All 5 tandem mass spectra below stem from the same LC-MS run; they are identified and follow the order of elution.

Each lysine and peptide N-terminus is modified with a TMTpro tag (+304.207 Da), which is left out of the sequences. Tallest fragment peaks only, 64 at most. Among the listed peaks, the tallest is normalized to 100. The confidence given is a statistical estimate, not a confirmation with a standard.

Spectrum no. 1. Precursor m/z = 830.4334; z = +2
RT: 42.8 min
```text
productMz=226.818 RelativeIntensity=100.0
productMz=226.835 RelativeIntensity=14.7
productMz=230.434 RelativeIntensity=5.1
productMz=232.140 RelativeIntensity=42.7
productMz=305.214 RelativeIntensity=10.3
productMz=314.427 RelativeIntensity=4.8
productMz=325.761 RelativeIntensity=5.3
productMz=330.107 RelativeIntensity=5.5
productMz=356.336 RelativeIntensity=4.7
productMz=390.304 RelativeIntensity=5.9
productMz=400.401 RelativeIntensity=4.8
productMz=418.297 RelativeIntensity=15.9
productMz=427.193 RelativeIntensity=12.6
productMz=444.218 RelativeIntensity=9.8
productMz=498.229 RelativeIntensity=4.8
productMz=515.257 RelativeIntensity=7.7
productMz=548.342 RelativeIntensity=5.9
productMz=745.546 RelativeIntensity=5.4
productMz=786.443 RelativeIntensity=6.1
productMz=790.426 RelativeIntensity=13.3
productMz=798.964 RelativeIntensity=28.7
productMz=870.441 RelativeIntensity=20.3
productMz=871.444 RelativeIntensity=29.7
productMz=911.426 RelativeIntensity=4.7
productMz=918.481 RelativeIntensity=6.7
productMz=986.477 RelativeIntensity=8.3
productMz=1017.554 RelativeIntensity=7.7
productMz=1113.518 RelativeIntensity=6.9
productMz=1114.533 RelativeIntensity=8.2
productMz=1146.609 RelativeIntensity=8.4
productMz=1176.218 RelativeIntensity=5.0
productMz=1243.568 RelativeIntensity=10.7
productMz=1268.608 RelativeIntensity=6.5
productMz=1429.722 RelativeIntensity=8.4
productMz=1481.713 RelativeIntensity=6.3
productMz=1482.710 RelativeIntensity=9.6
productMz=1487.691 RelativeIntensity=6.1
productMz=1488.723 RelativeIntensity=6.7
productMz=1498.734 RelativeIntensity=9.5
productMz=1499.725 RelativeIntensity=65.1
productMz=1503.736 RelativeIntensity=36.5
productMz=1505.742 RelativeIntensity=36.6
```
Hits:
* IEQDQVQAPDGR (almost certain)
Elemental formula: C63[13C]7H115N19[15N]2O25; Mass error: -1.6 ppm; Matched intensity: 26%; Protein: GDP-mannose pyrophosphatase (nudF, Q6MIH8); Protein positions: 22-33
Interpreted peaks:
232.140: y2+
444.218: y4+
515.257: y5+
870.441: y8+
1113.518: y10+
418.297: b1+
790.426: b4+
918.481: b5+
1017.554: b6+
427.193: y4-NH3+
498.229: y5-NH3+
390.304: a1+
305.214: cleaved tag

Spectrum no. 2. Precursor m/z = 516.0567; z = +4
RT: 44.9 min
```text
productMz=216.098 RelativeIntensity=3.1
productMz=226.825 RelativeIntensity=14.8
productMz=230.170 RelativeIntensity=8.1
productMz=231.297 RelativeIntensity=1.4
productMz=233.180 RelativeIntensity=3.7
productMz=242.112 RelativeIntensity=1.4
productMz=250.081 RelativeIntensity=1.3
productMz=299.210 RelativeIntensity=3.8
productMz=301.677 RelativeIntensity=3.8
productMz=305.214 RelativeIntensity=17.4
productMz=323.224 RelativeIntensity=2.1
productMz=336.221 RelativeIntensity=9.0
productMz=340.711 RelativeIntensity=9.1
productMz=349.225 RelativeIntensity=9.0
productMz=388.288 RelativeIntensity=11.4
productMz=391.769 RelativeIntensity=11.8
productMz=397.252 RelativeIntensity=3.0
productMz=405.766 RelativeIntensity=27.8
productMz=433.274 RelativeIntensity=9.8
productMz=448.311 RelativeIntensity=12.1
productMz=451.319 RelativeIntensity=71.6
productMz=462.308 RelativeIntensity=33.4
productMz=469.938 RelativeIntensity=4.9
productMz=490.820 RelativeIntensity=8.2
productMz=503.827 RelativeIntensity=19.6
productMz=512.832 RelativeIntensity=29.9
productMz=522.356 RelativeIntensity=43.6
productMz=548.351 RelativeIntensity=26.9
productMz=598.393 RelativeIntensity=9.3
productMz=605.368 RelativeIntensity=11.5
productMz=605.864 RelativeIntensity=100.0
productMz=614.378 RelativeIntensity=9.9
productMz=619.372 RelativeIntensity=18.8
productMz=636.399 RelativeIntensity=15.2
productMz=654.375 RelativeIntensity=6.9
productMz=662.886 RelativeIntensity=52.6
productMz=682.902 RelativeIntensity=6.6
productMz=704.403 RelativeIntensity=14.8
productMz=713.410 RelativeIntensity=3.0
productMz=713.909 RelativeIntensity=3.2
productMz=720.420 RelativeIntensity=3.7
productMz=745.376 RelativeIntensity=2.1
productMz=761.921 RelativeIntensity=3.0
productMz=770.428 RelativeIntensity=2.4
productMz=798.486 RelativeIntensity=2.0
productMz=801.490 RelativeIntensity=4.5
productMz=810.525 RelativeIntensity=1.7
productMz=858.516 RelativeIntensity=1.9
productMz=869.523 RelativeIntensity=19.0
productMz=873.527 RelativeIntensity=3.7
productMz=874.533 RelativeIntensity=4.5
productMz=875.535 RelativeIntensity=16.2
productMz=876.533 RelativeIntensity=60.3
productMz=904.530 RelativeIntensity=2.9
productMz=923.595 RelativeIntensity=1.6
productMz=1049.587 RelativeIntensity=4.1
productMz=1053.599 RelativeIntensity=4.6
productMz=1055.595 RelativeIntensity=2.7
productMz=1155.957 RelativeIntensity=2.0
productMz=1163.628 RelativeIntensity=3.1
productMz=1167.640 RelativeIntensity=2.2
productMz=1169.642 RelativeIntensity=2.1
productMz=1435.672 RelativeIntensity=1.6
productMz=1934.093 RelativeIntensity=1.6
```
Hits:
* RVHLITADNTNAK (almost certain)
Elemental formula: C77[13C]14H155N23[15N]4O26; Mass error: -0.5 ppm; Matched intensity: 64%; Protein: Uncharacterized protein (Bd2746, Q6MJM7); Protein positions: 135-147
Interpreted peaks:
451.319: y1+
522.356: y2+
636.399: y3+
349.225: b3++
810.525: b4+
405.766: b4++
462.308: b5++
512.832: b6++
548.351: b7++
605.864: b8++
662.886: b9++
713.410: b10++
770.428: b11++
619.372: y3-NH3+
720.420: y4-NH3+
340.711: b3-NH3++
397.252: b4-NH3++
503.827: b6-H2O++
654.375: b9-NH3++
704.403: b10-H2O++
761.921: b11-NH3++
216.098: int NT
305.214: cleaved tag
713.909: b10++ M+1

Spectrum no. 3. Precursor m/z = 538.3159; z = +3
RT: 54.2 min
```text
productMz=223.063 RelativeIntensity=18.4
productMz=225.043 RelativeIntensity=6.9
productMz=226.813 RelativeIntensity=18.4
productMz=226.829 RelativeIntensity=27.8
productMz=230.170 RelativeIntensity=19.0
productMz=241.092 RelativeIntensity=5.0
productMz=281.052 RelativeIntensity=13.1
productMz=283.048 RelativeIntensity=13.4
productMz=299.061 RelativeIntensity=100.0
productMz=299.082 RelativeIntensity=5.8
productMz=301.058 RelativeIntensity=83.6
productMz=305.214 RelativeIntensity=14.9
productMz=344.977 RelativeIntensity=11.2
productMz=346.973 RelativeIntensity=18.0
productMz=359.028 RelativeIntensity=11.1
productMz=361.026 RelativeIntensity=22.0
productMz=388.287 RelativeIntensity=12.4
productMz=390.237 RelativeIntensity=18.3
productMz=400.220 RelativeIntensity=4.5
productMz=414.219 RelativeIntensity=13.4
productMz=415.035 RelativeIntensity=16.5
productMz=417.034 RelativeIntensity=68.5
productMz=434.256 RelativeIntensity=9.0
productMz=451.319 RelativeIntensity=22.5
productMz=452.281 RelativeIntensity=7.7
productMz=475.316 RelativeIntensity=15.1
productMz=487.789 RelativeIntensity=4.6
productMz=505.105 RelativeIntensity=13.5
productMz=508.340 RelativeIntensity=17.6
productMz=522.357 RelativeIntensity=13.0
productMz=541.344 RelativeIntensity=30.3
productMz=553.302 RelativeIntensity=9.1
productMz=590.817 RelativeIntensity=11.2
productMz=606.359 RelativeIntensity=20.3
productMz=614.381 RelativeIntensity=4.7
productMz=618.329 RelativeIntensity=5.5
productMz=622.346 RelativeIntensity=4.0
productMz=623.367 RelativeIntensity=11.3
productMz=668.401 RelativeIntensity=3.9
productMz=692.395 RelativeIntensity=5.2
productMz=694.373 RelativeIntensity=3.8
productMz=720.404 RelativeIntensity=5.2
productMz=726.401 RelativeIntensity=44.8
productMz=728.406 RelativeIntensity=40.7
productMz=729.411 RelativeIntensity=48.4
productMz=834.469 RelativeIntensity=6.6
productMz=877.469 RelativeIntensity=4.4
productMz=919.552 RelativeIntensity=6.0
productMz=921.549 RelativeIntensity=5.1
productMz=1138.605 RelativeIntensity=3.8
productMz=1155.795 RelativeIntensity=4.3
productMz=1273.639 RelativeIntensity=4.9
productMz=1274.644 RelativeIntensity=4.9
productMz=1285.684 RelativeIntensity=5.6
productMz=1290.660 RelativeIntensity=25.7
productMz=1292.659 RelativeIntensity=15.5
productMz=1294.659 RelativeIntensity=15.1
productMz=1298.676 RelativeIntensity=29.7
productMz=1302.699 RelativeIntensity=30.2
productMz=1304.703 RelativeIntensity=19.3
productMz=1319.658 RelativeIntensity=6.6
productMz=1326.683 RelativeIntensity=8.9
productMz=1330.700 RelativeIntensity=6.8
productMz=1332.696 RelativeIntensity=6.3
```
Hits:
* GLMLDRDGK (highly likely)
Elemental formula: C57[13C]14H123N15[15N]4O20S; Mass error: -0.3 ppm; Matched intensity: 13%; Protein: Penicillin-binding protein (Bd2460, Q6MKD9); Protein positions: 66-74
Interpreted peaks:
451.319: y1+
508.340: y2+
623.367: y3+
390.237: y4++
475.316: b2+
606.359: b3+
834.469: b5+
553.302: b7++
877.469: y5-NH3+
305.214: cleaved tag

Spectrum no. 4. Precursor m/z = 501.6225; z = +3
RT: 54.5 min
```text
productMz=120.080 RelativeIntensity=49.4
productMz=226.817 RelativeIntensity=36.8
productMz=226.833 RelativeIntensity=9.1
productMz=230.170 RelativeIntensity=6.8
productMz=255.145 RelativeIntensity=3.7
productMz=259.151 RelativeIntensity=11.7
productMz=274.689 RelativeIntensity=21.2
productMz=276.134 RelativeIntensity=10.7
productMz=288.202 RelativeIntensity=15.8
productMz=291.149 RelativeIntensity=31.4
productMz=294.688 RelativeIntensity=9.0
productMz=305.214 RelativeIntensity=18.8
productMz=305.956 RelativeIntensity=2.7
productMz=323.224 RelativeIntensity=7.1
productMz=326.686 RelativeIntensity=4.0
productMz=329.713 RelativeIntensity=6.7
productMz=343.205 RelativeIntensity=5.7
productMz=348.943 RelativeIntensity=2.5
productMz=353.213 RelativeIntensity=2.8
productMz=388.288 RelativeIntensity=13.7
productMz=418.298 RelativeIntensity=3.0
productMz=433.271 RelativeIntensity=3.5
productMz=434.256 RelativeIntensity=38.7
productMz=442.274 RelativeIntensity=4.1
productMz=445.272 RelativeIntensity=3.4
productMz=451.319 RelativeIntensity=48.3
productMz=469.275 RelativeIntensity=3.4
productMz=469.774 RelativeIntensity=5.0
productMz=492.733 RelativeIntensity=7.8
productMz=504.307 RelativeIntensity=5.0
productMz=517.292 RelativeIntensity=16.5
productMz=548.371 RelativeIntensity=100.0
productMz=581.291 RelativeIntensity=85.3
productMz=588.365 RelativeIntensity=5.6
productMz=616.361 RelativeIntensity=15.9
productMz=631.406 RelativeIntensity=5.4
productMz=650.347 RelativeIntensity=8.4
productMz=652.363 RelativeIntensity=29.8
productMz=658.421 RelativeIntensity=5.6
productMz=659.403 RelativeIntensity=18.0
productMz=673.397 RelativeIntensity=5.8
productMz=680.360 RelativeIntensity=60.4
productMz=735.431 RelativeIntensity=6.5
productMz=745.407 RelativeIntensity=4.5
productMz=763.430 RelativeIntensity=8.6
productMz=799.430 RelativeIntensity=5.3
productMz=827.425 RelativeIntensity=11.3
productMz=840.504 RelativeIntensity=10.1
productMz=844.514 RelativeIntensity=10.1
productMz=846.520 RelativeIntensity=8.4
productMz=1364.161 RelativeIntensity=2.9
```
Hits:
* EM(ox)VFQPK (almost certain)
Elemental formula: C56[13C]14H113N11[15N]4O18S; Mass error: -0.2 ppm; Matched intensity: 67%; Protein: Translation initiation factor IF-2 (infB, Q6MMS6); Protein positions: 358-364
Interpreted peaks:
451.319: y1+
548.371: y2+
274.689: y2++
434.256: b1+
581.291: b2+
680.360: b3+
827.425: b4+
658.421: y3-H2O+
659.403: y3-NH3+
517.292: b2-CH4SO+
616.361: b3-CH4SO+
763.430: b4-CH4SO+
652.363: a3+
799.430: a4+
276.134: int FQ
120.080: imm. F
305.214: cleaved tag

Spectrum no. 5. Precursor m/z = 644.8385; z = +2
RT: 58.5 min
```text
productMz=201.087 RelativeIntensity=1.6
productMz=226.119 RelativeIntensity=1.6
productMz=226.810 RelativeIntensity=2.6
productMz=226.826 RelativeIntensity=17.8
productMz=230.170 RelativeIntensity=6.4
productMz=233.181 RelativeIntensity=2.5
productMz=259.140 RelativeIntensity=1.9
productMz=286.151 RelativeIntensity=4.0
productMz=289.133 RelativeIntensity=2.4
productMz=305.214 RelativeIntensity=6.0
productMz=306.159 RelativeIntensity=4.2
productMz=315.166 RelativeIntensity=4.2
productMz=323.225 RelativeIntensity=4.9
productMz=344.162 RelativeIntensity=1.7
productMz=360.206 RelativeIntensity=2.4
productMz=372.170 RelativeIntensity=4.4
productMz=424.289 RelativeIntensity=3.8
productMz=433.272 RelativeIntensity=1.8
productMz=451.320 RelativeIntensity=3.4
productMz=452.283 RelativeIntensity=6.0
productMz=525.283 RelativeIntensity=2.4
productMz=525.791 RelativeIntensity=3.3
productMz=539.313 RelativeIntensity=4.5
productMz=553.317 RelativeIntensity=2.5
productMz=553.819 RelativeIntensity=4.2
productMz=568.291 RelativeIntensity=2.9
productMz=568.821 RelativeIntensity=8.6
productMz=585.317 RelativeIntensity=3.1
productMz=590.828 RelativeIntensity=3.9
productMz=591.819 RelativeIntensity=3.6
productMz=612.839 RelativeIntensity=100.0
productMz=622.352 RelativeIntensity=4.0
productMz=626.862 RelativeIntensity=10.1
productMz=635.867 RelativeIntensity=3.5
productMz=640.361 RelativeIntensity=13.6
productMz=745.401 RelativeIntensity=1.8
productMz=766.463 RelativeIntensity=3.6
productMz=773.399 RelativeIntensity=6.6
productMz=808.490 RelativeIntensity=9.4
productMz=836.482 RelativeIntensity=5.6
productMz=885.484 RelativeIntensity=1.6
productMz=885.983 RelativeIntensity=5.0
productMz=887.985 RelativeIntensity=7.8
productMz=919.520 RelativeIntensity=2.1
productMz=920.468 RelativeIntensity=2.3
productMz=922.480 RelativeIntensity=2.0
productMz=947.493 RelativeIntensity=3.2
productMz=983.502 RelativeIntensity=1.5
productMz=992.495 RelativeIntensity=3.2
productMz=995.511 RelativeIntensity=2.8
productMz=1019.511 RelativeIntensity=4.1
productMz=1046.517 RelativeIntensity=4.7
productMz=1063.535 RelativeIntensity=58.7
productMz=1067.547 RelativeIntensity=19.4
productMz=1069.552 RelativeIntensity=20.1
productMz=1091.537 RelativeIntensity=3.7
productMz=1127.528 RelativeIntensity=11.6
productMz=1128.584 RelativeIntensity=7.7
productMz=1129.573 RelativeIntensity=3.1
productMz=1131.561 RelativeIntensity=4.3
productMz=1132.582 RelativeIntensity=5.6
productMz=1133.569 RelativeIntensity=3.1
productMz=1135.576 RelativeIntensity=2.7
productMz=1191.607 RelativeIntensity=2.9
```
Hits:
* FSTPVM(ox)MR (highly likely)
Elemental formula: C50[13C]7H94N12[15N]2O15S2; Mass error: -1.2 ppm; Matched intensity: 37%; Protein: enoyl-CoA hydratase (Bd1836, Q6MM12); Protein positions: 30-37
Interpreted peaks:
306.159: y2+
452.283: b1+
539.313: b2+
640.361: b3+
836.482: b5+
289.133: y2-NH3+
585.317: y5-CH4SO+
773.399: y7-CH4SO+
622.352: b3-H2O+
919.520: b6-CH4SO+
424.289: a1+
808.490: a5+
612.839: parent-CH4SO++
305.214: cleaved tag

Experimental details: Sample species: Bdellovibrio bacteriovorus HD100. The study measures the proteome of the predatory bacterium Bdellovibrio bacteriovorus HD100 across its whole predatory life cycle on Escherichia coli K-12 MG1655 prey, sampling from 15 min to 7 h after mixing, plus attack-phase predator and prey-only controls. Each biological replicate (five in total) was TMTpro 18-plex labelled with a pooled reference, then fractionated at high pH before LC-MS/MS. The digest was prepared with trypsin. Acquisition instrument: Orbitrap Fusion Lumos.